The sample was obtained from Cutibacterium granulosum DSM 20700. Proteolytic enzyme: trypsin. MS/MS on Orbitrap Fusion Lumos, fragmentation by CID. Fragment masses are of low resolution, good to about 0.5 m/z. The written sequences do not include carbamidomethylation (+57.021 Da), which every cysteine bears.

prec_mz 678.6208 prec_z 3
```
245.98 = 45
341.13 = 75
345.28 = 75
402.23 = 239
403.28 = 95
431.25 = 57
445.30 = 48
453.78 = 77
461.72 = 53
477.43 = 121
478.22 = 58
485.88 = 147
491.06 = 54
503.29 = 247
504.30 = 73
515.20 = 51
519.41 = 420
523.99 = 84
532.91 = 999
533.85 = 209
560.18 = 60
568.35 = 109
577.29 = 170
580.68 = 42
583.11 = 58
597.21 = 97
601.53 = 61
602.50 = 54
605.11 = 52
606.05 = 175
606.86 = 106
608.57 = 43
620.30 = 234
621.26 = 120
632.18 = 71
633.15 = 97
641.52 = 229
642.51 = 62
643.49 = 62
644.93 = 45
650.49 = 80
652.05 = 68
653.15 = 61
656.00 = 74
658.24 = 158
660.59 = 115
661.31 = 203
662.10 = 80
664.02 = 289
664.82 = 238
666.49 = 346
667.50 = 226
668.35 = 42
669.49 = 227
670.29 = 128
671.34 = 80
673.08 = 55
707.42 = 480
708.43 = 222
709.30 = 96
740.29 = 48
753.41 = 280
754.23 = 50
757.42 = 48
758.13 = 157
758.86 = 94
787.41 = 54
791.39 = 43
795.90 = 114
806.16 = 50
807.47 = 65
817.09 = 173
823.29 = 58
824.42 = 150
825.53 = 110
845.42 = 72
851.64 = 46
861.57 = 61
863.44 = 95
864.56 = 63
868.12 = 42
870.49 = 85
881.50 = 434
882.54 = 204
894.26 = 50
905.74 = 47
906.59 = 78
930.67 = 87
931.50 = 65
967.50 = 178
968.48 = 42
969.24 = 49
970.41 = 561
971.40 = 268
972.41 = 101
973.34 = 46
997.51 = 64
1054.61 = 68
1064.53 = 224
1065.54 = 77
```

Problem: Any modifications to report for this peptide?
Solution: Yes, it has oxidation on M7.

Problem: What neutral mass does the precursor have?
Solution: In daltons, 2032.841, from (m/z − 1.00728) × 3.

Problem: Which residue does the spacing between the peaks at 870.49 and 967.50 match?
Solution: Spacing 97.01 -> proline (P), residue mass 97.05.

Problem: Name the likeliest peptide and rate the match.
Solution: YMHNYNM(ox)PPYSTGETGR
Confidence: 95%

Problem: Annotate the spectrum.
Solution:
445.30: y4-NH3
485.88: b7++
519.41: y5
532.91: y10++
620.30: y6
621.26: y6 iso1
707.42: y7
708.43: y7 iso1
823.29: b6
870.49: y8
930.67: b16++
967.50: y9
968.48: y9 iso1
970.41: b7
971.40: b7 iso1
1064.53: y10
1065.54: y10 iso1

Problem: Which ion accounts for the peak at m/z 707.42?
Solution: The peak at m/z 707.42 comes from y7, that is, the last 7 residues (STGETGR), charge 1+.

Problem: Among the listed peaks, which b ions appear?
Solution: b6, b7 and b16.

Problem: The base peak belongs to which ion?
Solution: Assignment for m/z 532.91: y10++, i.e. the last 10 residues (PPYSTGETGR), charge 2+.

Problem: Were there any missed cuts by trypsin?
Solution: Zero.